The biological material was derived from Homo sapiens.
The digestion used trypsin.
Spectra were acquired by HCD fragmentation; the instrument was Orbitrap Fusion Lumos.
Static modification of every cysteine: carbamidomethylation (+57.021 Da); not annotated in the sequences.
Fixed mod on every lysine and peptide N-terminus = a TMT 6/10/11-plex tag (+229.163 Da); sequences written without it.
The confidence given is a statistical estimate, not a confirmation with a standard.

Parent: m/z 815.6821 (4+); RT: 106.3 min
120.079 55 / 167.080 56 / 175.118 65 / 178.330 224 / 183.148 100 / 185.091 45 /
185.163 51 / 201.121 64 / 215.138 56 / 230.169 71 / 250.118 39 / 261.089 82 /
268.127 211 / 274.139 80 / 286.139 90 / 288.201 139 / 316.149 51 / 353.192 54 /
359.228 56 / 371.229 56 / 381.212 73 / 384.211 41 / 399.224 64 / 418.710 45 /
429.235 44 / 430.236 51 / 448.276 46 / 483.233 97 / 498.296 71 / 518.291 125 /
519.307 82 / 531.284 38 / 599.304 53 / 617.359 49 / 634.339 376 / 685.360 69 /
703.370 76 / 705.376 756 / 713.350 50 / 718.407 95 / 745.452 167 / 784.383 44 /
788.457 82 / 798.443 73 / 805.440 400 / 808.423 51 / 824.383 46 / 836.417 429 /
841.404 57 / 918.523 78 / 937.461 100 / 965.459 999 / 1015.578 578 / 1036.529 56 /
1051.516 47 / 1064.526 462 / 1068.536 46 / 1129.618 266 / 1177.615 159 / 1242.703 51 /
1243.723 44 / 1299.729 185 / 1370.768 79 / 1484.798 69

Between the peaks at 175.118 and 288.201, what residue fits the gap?
They sit 113.083 apart, and that matches leucine or isoleucine (L/I) (residue mass 113.084).

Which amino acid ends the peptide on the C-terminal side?
R, arginine.

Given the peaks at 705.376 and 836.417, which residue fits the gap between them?
The interval measures 131.041 and matches methionine (M), residue mass 131.040.

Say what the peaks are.
175.118 y1; 288.201 y2; 518.291 y4; 617.359 y5; 718.407 y6; 805.440 y7; 918.523 y8; 1015.578 y9; 1129.618 y10; 1242.703 y11; 1299.729 y12; 1370.768 y13; 1484.798 y14; 448.276 b2; 519.307 b3; 634.339 b4; 705.376 b5; 836.417 b6; 965.459 b7; 1064.526 b8; 1177.615 b9; 808.423 a6; 937.461 a7; 1036.529 a8; 167.080 int. PS-H2O; 185.091 int. PS; 201.121 int. IS; 215.138 int. TL; 261.089 int. ME; 268.127 int. PST-H2O; 286.139 int. PST; 399.224 int. IPST; 599.304 int. PSTLAE; 120.079 immonium F; 230.169 intact tag

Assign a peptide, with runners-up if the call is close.
AFADAMEVIPSTLAENAGLNPISTVTELR
Confidence: 99%

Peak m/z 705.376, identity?
m/z: 705.376 | Ion: b5 | Description: the first 5 residues (AFADA), charge 1+

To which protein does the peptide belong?
T-complex protein 1 subunit delta (CCT4, P50991), residues 453 to 481.

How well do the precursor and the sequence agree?
Computed m/z 815.6825, giving -0.5 ppm error.